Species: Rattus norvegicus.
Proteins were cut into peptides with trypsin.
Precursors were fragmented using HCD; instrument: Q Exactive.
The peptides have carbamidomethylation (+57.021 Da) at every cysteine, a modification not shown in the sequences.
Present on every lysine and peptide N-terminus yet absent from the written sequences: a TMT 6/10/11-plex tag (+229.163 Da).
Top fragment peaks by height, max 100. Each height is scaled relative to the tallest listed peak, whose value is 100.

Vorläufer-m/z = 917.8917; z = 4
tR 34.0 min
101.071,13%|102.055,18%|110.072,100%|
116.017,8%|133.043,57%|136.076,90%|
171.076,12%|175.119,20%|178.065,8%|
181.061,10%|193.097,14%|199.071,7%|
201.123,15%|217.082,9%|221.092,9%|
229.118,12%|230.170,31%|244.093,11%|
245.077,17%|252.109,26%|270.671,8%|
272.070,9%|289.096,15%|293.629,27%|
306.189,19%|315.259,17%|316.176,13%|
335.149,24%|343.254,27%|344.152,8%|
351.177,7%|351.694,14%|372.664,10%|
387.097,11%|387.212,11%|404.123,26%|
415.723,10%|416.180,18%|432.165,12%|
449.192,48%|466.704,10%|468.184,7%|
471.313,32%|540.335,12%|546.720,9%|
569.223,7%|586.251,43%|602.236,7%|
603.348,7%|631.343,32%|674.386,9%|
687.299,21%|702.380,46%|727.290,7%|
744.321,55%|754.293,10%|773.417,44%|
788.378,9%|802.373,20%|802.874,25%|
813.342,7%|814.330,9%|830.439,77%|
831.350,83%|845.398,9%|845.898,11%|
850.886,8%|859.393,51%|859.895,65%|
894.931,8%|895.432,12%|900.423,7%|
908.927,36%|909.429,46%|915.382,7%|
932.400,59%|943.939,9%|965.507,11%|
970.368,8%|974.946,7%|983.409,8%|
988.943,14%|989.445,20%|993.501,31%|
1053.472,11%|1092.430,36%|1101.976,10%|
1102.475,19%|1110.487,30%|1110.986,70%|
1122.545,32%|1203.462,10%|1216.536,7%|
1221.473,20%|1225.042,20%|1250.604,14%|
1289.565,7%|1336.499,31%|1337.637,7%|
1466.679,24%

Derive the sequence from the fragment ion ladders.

A neutral mass of 3667.538 Da follows from the precursor at m/z 917.8917 with charge 4+.

For the y series, read from the C-terminus and start from water plus a proton (19.018):
y1 175.119: +156.101 = R
y2 335.149: +160.030 = C(+57.02)
y3 449.192: +114.043 = N
y4 586.251: +137.059 = H
y5 687.299: +101.048 = T
y6 744.321: +57.022 = G
y7 831.350: +87.029 = S
y8 932.400: +101.050 = T
y9 1092.430: +160.030 = C(+57.02)
y10 1221.473: +129.043 = E
y11 1336.499: +115.026 = D
What is left from the last y ion to MH+: 2332.05 = an open gap

b series, reading in from the N-terminus, initial value a proton (1.007):
b1 343.254: +342.247 = L/I with the terminal +229.16
b2 471.313: +128.059 = Q
b3 631.343: +160.030 = C(+57.02)
b4 702.380: +71.037 = A
b5 773.417: +71.037 = A
b6 830.439: +57.022 = G
b7 993.501: +163.062 = Y
b8 1122.545: +129.044 = E
b9 1250.604: +128.059 = Q
b10 1337.637: +87.033 = S
b11 1466.679: +129.042 = E

The complement of y 1336.499 lies 866.37 from b 1466.679: an open gap

What the steps support is LQCAAGYEQSE[gap 866.37]DECTSGTHNCR; they leave the rest open. L stands for leucine or isoleucine, which have the same mass.

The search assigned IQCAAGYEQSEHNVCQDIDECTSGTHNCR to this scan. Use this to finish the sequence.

Gap 866.37 -> HNVC(cam)QDI (866.370)
Whole peptide: calculated 3667.535 Da, measured 3667.538.

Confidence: 0.99
Assigned peaks: 101.071 -> imm. Q, 102.055 -> imm. E, 110.072 -> imm. H, 133.043 -> imm. C(cam), 136.076 -> imm. Y, 175.119 -> y1, 193.097 -> internal GY-CO, 199.071 -> internal SE-H2O, 201.123 -> internal DI-CO, 217.082 -> internal SE, 221.092 -> internal GY, 229.118 -> internal DI, 230.170 -> whole tag, 244.093 -> internal QD, 245.077 -> internal DE, 252.109 -> internal HN, 289.096 -> internal QC, 293.629 -> y4^2, 315.259 -> a1, 335.149 -> y2, 343.254 -> b1, 344.152 -> y5^2, 351.177 -> internal HNV, 372.664 -> y6^2, 404.123 -> internal CQD, 416.180 -> y7^2, 432.165 -> y3-NH3, 449.192 -> y3, 466.704 -> y8^2, 468.184 -> internal SEHN, 471.313 -> b2, 546.720 -> y9^2, 569.223 -> y4-NH3, 586.251 -> y4, 602.236 -> y10-H2O^2, 603.348 -> a3, 631.343 -> b3, 674.386 -> a4, 687.299 -> y5, 702.380 -> b4, 727.290 -> y6-NH3, 744.321 -> y6, 773.417 -> b5, 802.373 -> b12^2, 802.874 -> b12^2 isotope, 813.342 -> y7-H2O, 814.330 -> y7-NH3, 830.439 -> b6, 831.350 -> y7, 850.886 -> b13-NH3^2, 859.393 -> b13^2, 859.895 -> b13^2 isotope, 900.423 -> b14-NH3^2, 908.927 -> b14^2, 909.429 -> b14^2 isotope, 915.382 -> y8-NH3, 932.400 -> y8, 965.507 -> a7, 988.943 -> b15^2, 989.445 -> b15^2 isotope, 993.501 -> b7, 1092.430 -> y9, 1101.976 -> b17-NH3^2, 1102.475 -> b17-NH3^2 isotope, 1110.487 -> b17^2, 1110.986 -> b17^2 isotope, 1122.545 -> b8, 1203.462 -> y10-H2O, 1221.473 -> y10, 1250.604 -> b9, 1336.499 -> y11, 1337.637 -> b10, 1466.679 -> b11